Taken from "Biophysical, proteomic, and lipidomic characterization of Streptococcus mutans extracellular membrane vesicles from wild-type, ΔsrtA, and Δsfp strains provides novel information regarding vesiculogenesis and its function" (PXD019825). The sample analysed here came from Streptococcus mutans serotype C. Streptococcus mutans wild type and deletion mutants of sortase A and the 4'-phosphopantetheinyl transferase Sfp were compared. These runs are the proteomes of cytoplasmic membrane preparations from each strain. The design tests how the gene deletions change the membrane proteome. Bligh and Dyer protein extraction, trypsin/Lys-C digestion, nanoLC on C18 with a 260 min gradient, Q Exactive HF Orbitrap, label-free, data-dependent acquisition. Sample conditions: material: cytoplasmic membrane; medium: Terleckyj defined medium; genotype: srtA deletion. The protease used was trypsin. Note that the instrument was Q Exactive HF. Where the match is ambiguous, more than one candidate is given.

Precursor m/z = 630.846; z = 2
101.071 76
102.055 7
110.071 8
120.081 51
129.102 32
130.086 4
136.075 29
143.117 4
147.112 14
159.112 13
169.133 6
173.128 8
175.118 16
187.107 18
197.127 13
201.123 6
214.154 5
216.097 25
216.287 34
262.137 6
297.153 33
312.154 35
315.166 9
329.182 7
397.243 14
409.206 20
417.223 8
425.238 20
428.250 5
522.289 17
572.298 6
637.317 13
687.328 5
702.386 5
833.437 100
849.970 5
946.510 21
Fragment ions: {"833.437": "y7", "101.071": "imm. Q", "120.081": "imm. F", "312.154": "internal-PVD", "297.153": "b3-18", "129.102": "y1-18", "216.097": "internal-SQ", "946.510": "y8", "409.206": "y3", "425.238": "internal-LPVD", "187.107": "b2", "522.289": "y4", "147.112": "y1", "159.112": "a2", "197.127": "internal-PV", "637.317": "y5", "315.166": "b3", "417.223": "y7^2+", "329.182": "internal-SQL", "572.298": "y10-18^2+", "262.137": "y2", "169.133": "internal-PV-28", "428.250": "b4", "687.328": "internal-PVDIFD", "130.086": "y1-17"}
Ranked matches:
  VSQLPVDIFDK - 0.99
Modified residues: none
Share of listed intensity explained: 80%
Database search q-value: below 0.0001
Source protein: ABC transporter substrate-binding protein (IGS65_001420, A0AAX1K2Z9)
Location: 292-302
Species: Streptococcus mutans
Order not shown by the fragments: V1-S2, P5-V6